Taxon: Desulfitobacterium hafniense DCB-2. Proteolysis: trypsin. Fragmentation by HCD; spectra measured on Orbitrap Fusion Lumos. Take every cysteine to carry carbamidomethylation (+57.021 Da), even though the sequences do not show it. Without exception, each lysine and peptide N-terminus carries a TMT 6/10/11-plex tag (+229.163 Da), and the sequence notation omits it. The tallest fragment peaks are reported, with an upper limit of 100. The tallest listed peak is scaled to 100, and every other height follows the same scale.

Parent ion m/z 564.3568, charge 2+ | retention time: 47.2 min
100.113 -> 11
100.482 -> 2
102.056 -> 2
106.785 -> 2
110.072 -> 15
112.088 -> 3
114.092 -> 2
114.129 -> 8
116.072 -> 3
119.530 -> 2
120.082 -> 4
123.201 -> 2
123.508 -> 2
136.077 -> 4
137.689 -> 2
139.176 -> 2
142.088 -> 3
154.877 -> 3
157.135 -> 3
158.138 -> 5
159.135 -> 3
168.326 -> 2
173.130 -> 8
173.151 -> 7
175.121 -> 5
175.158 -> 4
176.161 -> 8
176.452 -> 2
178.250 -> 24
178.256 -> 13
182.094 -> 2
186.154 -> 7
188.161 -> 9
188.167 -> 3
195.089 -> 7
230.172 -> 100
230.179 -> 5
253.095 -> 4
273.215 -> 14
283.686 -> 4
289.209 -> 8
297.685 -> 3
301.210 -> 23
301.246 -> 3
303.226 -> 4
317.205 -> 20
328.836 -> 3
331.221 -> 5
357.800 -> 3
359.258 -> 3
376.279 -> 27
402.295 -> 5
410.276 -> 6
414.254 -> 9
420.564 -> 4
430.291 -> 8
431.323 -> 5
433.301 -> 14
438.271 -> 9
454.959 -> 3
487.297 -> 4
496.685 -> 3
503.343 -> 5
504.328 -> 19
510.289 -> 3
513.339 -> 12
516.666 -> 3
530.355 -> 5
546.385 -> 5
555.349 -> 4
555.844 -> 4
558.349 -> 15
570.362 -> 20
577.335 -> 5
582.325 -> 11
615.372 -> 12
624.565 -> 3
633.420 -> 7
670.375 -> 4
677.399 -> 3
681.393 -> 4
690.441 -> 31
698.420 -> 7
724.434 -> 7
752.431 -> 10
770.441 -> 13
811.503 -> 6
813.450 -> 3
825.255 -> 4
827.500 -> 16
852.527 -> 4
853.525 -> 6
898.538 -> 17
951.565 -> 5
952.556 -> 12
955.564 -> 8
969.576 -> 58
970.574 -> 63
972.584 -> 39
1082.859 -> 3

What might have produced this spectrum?
AHGSIGK (99%)

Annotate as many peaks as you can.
{"cleaved tag": 230.172, "y5": 690.441, "y1": 376.279, "b1": 301.210, "y6": 827.500, "H immonium": 110.072, "y2": 433.301, "a1": 273.215, "b4": 582.325, "b6": 752.431, "b2": 438.271, "y6 2+": 414.254, "a6": 724.434, "y4": 633.420, "a2": 410.276, "y3": 546.385, "precursor-NH3 2+": 555.844, "precursor-H2O 2+": 555.349, "b5-H2O": 677.399}

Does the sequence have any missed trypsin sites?
Zero missed sites.

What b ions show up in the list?
b1, b2, b4 and b6.